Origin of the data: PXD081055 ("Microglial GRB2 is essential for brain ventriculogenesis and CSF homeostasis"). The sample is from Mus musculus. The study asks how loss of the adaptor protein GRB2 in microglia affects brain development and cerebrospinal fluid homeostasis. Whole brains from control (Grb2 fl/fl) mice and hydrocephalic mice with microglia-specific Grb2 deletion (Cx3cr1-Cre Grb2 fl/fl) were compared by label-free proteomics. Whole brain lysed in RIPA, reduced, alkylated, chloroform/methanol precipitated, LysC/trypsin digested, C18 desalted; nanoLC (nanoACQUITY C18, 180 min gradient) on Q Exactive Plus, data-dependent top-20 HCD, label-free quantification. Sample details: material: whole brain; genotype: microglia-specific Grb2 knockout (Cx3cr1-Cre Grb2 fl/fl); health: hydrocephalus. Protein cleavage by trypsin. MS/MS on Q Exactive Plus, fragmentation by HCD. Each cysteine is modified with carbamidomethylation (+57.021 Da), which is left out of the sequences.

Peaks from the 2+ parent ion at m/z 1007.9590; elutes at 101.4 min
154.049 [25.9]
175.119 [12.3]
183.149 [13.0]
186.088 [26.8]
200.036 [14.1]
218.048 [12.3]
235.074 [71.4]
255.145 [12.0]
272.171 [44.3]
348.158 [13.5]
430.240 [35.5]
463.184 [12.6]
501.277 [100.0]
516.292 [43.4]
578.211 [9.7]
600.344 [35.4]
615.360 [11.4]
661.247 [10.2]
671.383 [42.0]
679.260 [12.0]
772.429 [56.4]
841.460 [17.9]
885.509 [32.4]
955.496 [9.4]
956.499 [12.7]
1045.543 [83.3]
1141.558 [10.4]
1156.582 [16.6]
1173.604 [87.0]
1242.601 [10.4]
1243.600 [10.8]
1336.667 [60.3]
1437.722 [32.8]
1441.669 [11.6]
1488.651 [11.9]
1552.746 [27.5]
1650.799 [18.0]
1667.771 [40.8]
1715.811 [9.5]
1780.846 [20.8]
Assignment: SM(ox)IDDTYQCLTAVAGTPR (prob. 0.90)
Modified residues: oxidation on M2 | Error: -5.0 ppm | Bonds covered: 15 of 17 | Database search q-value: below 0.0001 | Protein: Neurochondrin (Ncdn, Q9Z0E0) | Location: 150-167 | Neutral mass: 2013.903 Da | Residues whose order the peaks leave open: S1-M2, G15-T16
Ion assignments: 175.119 = y1; 235.074 = b2; 255.145 = y2-NH3; 272.171 = y2; 348.158 = b3; 430.240 = y4; 463.184 = b4; 501.277 = y5; 578.211 = b5; 600.344 = y6; 661.247 = b6-H2O; 671.383 = y7; 679.260 = b6; 772.429 = y8; 885.509 = y9; 1045.543 = y10; 1156.582 = y11-NH3; 1173.604 = y11; 1336.667 = y12; 1437.722 = y13; 1552.746 = y14; 1667.771 = y15; 1780.846 = y16